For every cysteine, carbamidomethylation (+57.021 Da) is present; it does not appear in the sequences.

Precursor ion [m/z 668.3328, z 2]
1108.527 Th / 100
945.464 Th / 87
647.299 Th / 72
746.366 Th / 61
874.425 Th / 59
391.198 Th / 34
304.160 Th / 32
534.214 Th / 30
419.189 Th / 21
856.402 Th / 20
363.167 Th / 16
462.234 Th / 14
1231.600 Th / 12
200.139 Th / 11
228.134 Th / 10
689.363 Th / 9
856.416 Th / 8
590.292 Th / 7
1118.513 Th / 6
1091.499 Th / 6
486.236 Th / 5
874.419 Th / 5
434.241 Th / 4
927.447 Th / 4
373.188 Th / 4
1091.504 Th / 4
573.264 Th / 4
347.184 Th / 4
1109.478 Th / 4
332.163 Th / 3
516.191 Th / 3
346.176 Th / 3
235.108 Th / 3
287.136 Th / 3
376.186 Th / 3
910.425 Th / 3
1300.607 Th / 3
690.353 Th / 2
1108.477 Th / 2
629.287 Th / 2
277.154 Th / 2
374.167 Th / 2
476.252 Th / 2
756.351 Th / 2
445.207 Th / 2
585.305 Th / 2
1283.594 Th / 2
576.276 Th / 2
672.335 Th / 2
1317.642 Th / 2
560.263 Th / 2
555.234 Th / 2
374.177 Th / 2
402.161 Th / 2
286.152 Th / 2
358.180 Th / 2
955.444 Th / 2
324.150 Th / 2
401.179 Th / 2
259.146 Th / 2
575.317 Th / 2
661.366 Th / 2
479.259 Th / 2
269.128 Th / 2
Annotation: a2 (200.139), b2 (228.134), int(YA) (235.108), int(IY) (277.154), y2-H2O (286.152), y2-NH3 (287.136), y2 (304.160), y5 2+ (324.150), int(YAQ) (363.167), b3-H2O (373.188), b3-NH3 (374.167), b3 (391.198), y3-H2O (401.179), y3-NH3 (402.161), y3 (419.189), a4 (434.241), b4-NH3 (445.207), b4 (462.234), int(IYAQ) (476.252), y4 (534.214), b5-NH3 (573.264), b5 (590.292), y5-H2O (629.287), y5 (647.299), a6 (661.366), b6-NH3 (672.335), b6 (689.363), y6 (746.366), y7-H2O (856.416), y7 (874.425), y8-H2O (927.447), y8 (945.464), y9-NH3 (1091.499), y9 (1108.527)
Candidate sequences:
1) NIYAQVIDDER (prob. 99%)
Molecular formula: C57H90N16O21
Calculated mass: 1334.6466 Da
Precursor error: +3.3 ppm
Matched intensity: 85%
Backbone bonds with an ion: 8 of 10
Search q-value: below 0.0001
From protein: Large ribosomal subunit protein uL18 (rplR, B8H4F0)
Species: Caulobacter vibrioides
Observed mass: 1334.651 Da
Residues the ladder does not order: N1-I2, E10-R11

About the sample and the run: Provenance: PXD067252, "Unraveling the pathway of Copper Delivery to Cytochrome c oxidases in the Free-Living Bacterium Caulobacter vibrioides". Derived from Caulobacter vibrioides NA1000. The sample: strain: NA1000; material: whole cells. The digest was prepared with trypsin. Spectra were acquired on timsTOF Pro.